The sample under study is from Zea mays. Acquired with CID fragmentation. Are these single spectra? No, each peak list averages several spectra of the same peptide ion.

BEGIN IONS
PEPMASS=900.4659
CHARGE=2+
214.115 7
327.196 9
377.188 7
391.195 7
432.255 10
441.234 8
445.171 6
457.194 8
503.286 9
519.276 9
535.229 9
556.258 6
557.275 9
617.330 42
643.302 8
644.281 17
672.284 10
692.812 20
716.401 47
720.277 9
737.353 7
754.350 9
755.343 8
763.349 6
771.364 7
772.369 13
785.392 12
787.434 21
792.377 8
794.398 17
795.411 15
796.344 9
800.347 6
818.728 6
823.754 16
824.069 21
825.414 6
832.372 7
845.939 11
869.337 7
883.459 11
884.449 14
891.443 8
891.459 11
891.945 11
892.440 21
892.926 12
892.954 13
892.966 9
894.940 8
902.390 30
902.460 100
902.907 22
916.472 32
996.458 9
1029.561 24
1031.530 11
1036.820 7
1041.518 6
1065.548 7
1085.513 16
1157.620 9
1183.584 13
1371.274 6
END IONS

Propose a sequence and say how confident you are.
VNLNDSQLEAVNAGLSR - 99%

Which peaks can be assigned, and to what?
432.255 [y4]; 503.286 [y5]; 617.330 [y6]; 716.401 [y7]; 787.434 [y8]; 916.472 [y9]; 1029.561 [y10]; 1157.620 [y11]; 737.353 [y14^2]; 214.115 [b2]; 327.196 [b3]; 441.234 [b4]; 556.258 [b5]; 643.302 [b6]; 771.364 [b7]; 884.449 [b8]; 1183.584 [b11]; 785.392 [y15-17^2]; 754.350 [b7-17]; 996.458 [b9-17]; 891.459 [precursor-18^2]; 891.945 [precursor-17^2]; 457.194 [internal-NLND]; 755.343 [b7-17 isotope]; 892.440 [precursor-17^2 isotope]; 892.954 [precursor-17^2 2nd isotope]

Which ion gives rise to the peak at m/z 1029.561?
m/z 1029.561 corresponds to y10, i.e. the last 10 residues (LEAVNAGLSR), charge 1+.

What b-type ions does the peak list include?
b2, b3, b4, b5, b6, b7, b8 and b11.